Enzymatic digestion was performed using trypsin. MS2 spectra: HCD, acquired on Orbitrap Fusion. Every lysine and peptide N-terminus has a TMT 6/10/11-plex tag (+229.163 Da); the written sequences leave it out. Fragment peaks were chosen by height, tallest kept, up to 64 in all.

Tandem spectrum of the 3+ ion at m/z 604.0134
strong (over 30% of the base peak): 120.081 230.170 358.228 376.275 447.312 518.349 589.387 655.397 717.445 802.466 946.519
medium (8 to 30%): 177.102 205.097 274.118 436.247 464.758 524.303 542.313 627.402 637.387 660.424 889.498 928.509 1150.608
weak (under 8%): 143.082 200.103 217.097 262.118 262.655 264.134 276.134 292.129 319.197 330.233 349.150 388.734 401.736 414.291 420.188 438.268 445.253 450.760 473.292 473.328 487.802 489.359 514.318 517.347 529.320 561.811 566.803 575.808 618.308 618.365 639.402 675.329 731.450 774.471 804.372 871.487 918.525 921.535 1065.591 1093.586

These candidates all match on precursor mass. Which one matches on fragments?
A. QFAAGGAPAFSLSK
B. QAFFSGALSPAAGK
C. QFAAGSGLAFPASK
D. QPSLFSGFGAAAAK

D, QPSLFSGFGAAAAK. Matching the b and y ions to the spectrum gives 2 for A, 2 for B, 2 for C and 15 for D.

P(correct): 99%
Ion assignments: 120.081 (F immonium), 143.082 (internal-AA), 177.102 (internal-GF-CO), 200.103 (internal-GAA), 205.097 (internal-GF), 230.170 (tag ion), 262.118 (internal-GFG), 274.118 (internal-FSG-H2O), 276.134 (internal-FGA), 292.129 (internal-FSG), 330.233 (a1), 349.150 (internal-SGFG), 358.228 (b1), 376.275 (y1), 447.312 (y2), 514.318 (a3), 518.349 (y3), 524.303 (b3-H2O), 542.313 (b3), 589.387 (y4), 627.402 (a4), 637.387 (b4-H2O), 655.397 (b4), 660.424 (y5), 717.445 (y6), 774.471 (a5), 802.466 (b5), 871.487 (b6-H2O), 889.498 (b6), 918.525 (a7), 921.535 (y8), 928.509 (b7-H2O), 946.519 (b7), 1065.591 (a8), 1093.586 (b8), 1150.608 (b9)